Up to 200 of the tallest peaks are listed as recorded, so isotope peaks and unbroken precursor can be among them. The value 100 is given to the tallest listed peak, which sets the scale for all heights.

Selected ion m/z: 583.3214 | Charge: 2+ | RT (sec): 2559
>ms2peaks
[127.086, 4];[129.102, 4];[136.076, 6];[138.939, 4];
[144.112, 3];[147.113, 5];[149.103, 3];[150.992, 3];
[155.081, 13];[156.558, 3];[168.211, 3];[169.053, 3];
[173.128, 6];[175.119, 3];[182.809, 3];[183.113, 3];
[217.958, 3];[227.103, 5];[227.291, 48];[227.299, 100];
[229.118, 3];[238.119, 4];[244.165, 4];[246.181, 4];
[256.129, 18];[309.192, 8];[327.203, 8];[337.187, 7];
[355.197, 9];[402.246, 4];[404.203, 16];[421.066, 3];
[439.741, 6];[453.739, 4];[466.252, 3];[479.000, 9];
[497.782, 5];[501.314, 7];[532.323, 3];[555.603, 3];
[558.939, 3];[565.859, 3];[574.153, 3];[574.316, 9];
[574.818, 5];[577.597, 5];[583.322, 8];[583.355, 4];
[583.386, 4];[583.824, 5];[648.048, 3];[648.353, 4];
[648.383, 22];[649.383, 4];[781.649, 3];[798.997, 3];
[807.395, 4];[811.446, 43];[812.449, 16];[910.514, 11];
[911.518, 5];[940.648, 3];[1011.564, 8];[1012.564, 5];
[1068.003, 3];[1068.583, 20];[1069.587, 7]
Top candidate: PGTVYFVQVR - 99%
Chemical formula: C55H84N14O14
Precursor mass error: -0.8 ppm
Explained intensity: 44%
Backbone bonds with an ion: 8 of 9
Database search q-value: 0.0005
Protein: Cytokine receptor-like factor 1 (CRLF1, O75462)
Residues: 303-312
Protein's organism: Homo sapiens
Neutral mass: 1164.628 Da
Explained peaks: [(127.086, "a2"), (136.076, "imm Y"), (155.081, "b2"), (175.119, "y1"), (238.119, "b3-H2O"), (256.129, "b3"), (327.203, "a4"), (337.187, "b4-H2O"), (355.197, "b4"), (402.246, "y3"), (501.314, "y4"), (574.316, "precursor-H2O 2+"), (574.818, "precursor-H2O 2+ isotope"), (583.322, "precursor 2+"), (583.824, "precursor 2+ isotope"), (648.383, "y5"), (649.383, "y5 isotope"), (811.446, "y6"), (812.449, "y6 isotope"), (910.514, "y7"), (911.518, "y7 isotope"), (1011.564, "y8"), (1012.564, "y8 isotope"), (1068.583, "y9"), (1069.587, "y9 isotope")]

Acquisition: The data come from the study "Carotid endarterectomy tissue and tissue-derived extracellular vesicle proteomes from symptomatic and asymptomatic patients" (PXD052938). Taxon: Homo sapiens. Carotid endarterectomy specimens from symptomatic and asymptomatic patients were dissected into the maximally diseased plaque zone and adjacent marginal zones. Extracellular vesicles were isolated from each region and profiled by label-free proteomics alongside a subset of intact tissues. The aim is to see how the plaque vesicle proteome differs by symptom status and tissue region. Peptides were produced with trypsin as the protease. Instrument: Orbitrap Exploris 480; fragmentation: HCD.